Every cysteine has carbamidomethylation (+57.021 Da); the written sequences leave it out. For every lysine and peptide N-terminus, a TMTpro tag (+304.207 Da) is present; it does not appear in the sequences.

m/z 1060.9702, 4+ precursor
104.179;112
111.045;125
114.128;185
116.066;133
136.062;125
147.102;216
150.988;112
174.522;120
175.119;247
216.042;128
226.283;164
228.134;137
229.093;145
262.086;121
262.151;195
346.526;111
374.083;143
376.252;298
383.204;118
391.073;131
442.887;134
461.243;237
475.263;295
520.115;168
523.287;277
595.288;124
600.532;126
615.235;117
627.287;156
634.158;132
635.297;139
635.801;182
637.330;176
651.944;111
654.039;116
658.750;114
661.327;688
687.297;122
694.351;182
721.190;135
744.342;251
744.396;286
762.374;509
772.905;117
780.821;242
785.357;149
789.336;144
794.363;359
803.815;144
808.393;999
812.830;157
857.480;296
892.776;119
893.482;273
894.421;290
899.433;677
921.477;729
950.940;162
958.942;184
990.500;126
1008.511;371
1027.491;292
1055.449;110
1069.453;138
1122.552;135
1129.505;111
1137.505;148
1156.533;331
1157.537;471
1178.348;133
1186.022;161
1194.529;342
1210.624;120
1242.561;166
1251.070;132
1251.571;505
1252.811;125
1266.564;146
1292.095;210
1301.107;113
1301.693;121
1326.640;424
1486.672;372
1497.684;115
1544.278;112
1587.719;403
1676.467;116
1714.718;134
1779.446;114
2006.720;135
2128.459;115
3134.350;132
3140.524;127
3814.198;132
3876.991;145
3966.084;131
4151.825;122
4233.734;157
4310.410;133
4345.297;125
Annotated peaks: 175.119 is y1 +R | 262.151 is y2 +S | 475.263 is y4 +NV | 661.327 is y6 +GE | 762.374 is y7 +T | 899.433 is y8 +H | 1027.491 is y9 +Q | 1156.533 is y10 +E | 1326.640 is y12 +GI | 442.887 is y12^3+ | 1486.672 is y13 +C | 1587.719 is y14 +T | 794.363 is y14^2+ | 894.421 is y16^2+ +SL | 958.942 is y17^2+ +E | 1137.505 is y20^2+ +NNE | 1194.529 is y21^2+ +N | 1251.070 is y22^2+ +L | 376.252 is b1 +A | 523.287 is b2 +M(+15.99) | 637.330 is b3 +N | 694.351 is b4 +G | 808.393 is b5 +N | 921.477 is b6 +L | 1008.511 is b7 +S | 1122.552 is b8 +N | 785.357 is y14-H2O^2+ | 1186.022 is y21-NH3^2+ | 1242.561 is y22-NH3^2+ | 1292.095 is y23-NH3^2+ | 744.396 is b5-CH4SO | 857.480 is b6-CH4SO | 990.500 is b7-H2O | 1251.571 is b9-H2O | 893.482 is a6 | 228.134 is internal-NL | 229.093 is internal-NN | 262.086 is internal-M(+15.99)N | 391.073 is internal-M(+15.99)Y(+79.97) | 520.115 is internal-M(+15.99)Y(+79.97)E | 634.158 is internal-NM(+15.99)Y(+79.97)E | 216.042 is imm. Y(ph) | 1157.537 is y10 iso1
Peptide: AM(+15.99)NGNLSNM(+15.99)Y(+79.97)EVLNNNEESLTCGIEQHTGENVSR
Match confidence: 0.99
Mods: oxidation on M2, oxidation on M9 and phosphorylation on Y10
Calculated mass: 4239.8469 Da
Precursor mass error: +1.1 ppm
Backbone bonds with an ion: 24 of 33
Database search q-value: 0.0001
Protein's organism: Homo sapiens
Neutral mass: 4239.852 Da
Order not shown by the fragments: M9-V12, N15-E17, S19-L20, G23-I24, G29-E30, N31-V32

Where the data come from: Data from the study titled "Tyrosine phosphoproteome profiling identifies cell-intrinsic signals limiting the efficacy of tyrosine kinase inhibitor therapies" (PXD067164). In terms of species, the sample is from Homo sapiens. Tyrosine phosphoproteome profiling of tyrosine kinase-driven non-small cell lung cancer cell lines that are tolerant or sensitive to genotype-matched kinase inhibitors (MET, ALK, EGFR), comparing basal and inhibitor-treated phosphotyrosine signaling. Each run is one TMTpro multiplex combining several cell lines and treatment conditions for one driver kinase. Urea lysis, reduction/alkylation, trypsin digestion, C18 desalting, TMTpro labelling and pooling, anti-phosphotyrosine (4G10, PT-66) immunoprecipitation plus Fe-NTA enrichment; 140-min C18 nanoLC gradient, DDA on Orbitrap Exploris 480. Digestion: trypsin. Instrument = Orbitrap Exploris 480; fragmentation = HCD.